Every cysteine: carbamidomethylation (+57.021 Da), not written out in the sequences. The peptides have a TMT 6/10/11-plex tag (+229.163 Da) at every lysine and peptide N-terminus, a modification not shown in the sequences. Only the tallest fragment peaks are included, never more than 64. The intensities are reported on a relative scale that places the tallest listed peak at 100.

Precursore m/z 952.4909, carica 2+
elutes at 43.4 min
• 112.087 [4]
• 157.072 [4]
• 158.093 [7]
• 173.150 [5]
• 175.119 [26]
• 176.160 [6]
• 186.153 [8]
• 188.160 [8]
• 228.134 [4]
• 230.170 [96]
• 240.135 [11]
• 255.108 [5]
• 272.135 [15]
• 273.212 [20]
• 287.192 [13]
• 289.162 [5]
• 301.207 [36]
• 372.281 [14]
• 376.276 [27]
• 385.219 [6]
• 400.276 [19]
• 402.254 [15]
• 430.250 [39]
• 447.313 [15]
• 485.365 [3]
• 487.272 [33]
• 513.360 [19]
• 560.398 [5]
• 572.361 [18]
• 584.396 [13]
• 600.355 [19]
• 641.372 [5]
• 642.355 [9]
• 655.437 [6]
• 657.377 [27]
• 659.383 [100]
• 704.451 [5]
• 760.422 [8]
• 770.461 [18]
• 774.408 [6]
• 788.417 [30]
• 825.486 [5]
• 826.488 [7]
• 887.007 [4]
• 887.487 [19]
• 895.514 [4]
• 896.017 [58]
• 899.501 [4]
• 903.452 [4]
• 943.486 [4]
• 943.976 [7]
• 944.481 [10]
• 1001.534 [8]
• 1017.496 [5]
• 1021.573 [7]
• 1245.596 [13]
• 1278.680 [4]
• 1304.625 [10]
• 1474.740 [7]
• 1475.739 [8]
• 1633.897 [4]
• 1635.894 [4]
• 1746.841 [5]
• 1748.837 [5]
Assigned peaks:
175.119: y1
289.162: y2
659.383: y6
774.408: y7
903.452: y8
1017.496: y9
1304.625: y12
1474.740: y14
301.207: b1
430.250: b2
487.272: b3
600.355: b4
657.377: b5
788.417: b6
887.487: b7
1001.534: b8
1245.596: b10
158.093: y1-NH3
272.135: y2-NH3
385.219: y3-NH3
641.372: y6-H2O
642.355: y6-NH3
273.212: a1
402.254: a2
572.361: a4
760.422: a6
943.486: p-H2O++
943.976: p-NH3++
228.134: internal-IN
112.087: R-NH3 immonium
230.170: intact tag
944.481: p-NH3++ isotope
1475.739: y14 isotope
Hits: {"AEGLGMVNEDGTVINR": 0.99}
Modified residues: only the fixed ones; Monoisotopic mass: 1902.9672 Da; Cleavages seen: 12 of 15; Protein match: Ryanodine receptor 1 (Ryr1, E9PZQ0); Position in protein: 3856-3871; Protein's organism: Mus musculus; Observed mass: 1902.967 Da

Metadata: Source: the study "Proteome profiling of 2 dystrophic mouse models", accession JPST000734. The sample is from Mus musculus. Sample conditions: strain: C57BL/6 background; material: tibialis anterior muscle; health: mixed: healthy and Duchenne muscular dystrophy models; time: 80 weeks of age; multiplexed genotypes: wild type, mdx, mdx52 (3 mice each); fraction: IEF fraction 18. Proteins were subjected to digestion with trypsin. Fragmentation was carried out by HCD, with Q Exactive as the instrument.